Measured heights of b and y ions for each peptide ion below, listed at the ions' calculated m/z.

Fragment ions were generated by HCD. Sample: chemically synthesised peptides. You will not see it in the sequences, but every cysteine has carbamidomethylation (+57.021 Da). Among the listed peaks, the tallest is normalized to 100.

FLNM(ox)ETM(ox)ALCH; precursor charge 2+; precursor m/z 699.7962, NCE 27
(156.077,31) y1+
(261.160,36) b2+
(316.107,37) y2+
(374.659,1) y6++
(375.203,23) b3+
(429.191,15) y3+
(500.229,22) y4+
(512.698,12) y8++
(522.238,11) b4+
(569.720,100) y9++
(626.262,24) y10++
(647.264,18) y5+
(651.281,7) b5+
(748.312,40) y6+
(752.328,3) b6+
(877.354,41) y7+
(899.364,2) b7+
(970.401,4) b8+
(1024.390,24) y8+
(1083.485,3) b9+
(1138.433,41) y9+
(1243.516,2) b10+
(1251.517,2) y10+

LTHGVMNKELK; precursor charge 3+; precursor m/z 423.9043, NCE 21
(147.113,6) y1+
(215.139,14) b2+
(259.171,1) y4++
(260.197,18) y2+
(316.192,1) y5++
(352.198,4) b3+
(381.713,4) y6++
(389.239,4) y3+
(409.219,2) b4+
(441.237,2) b8++
(459.758,17) y8++
(505.758,15) b9++
(508.288,4) b5+
(517.334,3) y4+
(528.287,100) y9++
(562.300,9) b10++
(578.811,55) y10++
(631.377,7) y5+
(639.328,1) b6+
(753.371,1) b7+
(762.418,4) y6+
(918.508,5) y8+

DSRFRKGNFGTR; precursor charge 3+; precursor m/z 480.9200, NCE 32
(175.119,3) y1+
(203.066,1) b2+
(276.167,1) y2+
(331.672,1) b5++
(333.188,1) y3+
(359.167,1) b3+
(390.212,1) y7++
(395.720,1) b6++
(424.230,1) b7++
(468.262,1) y8++
(480.257,2) y4+
(481.252,100) b8++
(541.796,3) y9++
(554.786,1) b9++
(583.297,1) b10++
(594.299,1) y5+
(633.821,1) b11++
(651.321,1) y6+
(662.337,1) b5+
(779.416,1) y7+

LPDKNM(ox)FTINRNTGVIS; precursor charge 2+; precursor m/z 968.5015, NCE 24
(211.144,1) b2+
(219.134,2) y2+
(326.171,1) b3+
(454.266,8) b4+
(568.309,4) b5+
(730.869,3) b12++
(746.416,2) y7+
(781.393,10) b13++
(805.920,17) y14++
(809.904,6) b14++
(859.438,73) b15++
(860.458,7) y8+
(862.413,3) b7+
(863.433,14) y15++
(911.959,18) y16++
(915.980,100) b16++
(963.460,3) b8+
(973.543,5) y9+
(1074.590,5) y10+
(1076.544,3) b9+
(1190.587,2) b10+
(1221.659,5) y11+
(1368.694,2) y12+
(1482.737,5) y13+

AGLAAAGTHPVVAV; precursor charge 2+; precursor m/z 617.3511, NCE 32
(118.086,18) y1+
(129.066,3) b2+
(189.123,40) y2+
(242.150,100) b3+
(288.192,7) y3+
(313.187,47) b4+
(375.698,1) b9++
(384.224,29) b5+
(455.261,10) b6+
(473.759,3) b11++
(484.313,27) y5+
(512.283,1) b7+
(523.293,2) b12++
(558.812,1) b13++
(613.330,1) b8+
(621.372,5) y6+
(722.420,5) y7+
(750.389,9) b9+
(779.441,22) y8+
(847.442,2) b10+
(850.478,32) y9+
(921.515,38) y10+
(946.510,12) b11+
(992.552,27) y11+
(1045.579,15) b12+
(1105.636,1) y12+
(1116.616,5) b13+
(1162.658,1) y13+

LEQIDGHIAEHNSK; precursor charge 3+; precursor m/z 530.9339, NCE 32
(147.113,14) y1+
(234.145,23) y2+
(243.134,97) b2+
(348.188,34) y3+
(371.193,26) b3+
(397.196,5) b7++
(399.709,6) y7++
(468.238,23) y8++
(485.247,44) y4+
(496.749,59) y9++
(554.263,76) y10++
(610.805,99) y11++
(614.289,30) y5+
(674.834,84) y12++
(685.326,100) y6+
(722.844,5) b13++
(739.355,85) y13++
(793.384,11) b7+
(798.410,59) y7+
(935.469,11) y8+
(992.491,23) y9+
(1107.518,43) y10+
(1220.602,7) y11+